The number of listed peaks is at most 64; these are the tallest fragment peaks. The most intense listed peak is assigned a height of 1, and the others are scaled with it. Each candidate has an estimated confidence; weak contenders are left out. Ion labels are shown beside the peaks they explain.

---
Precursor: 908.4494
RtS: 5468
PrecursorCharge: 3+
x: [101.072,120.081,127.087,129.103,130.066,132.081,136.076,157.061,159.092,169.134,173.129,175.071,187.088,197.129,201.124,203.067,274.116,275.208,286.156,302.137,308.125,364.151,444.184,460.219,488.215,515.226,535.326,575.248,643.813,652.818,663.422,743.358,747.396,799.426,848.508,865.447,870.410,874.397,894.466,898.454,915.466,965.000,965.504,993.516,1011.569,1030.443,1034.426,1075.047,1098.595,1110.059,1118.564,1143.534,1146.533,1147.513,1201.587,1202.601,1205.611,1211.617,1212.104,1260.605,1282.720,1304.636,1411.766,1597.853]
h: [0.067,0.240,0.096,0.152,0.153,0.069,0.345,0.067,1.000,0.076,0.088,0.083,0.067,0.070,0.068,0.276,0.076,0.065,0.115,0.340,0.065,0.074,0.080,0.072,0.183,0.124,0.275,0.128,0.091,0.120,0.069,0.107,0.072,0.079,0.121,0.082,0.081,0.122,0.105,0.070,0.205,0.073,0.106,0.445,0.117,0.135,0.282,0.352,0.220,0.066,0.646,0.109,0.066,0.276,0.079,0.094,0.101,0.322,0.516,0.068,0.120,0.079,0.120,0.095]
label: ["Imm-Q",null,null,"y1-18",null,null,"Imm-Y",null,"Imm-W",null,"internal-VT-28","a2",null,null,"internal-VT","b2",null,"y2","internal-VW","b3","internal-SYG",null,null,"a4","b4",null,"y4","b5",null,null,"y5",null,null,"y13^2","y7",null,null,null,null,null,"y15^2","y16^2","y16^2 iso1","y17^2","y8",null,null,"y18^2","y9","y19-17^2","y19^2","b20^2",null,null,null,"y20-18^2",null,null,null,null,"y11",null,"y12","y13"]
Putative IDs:
- SDVWSYGVTMWEALSYGQKPYKK | 99%
Mods: none
Precursor error: +6.0 ppm
Cleavages seen: 17 of 22
Protein's organism: Homo sapiens
Precursor neutral mass: 2722.326 Da

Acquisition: This one is from Homo sapiens. The sample: extract: whole proteome; method: triplex SILAC (light/medium/heavy), basic reversed-phase fractionation, Q Exactive; silac mix: light DMSO, medium lenalidomide 1 uM, heavy lenalidomide 10 uM; fraction: 12. Peptides were generated by digestion with trypsin. Fragmentation was done with HCD.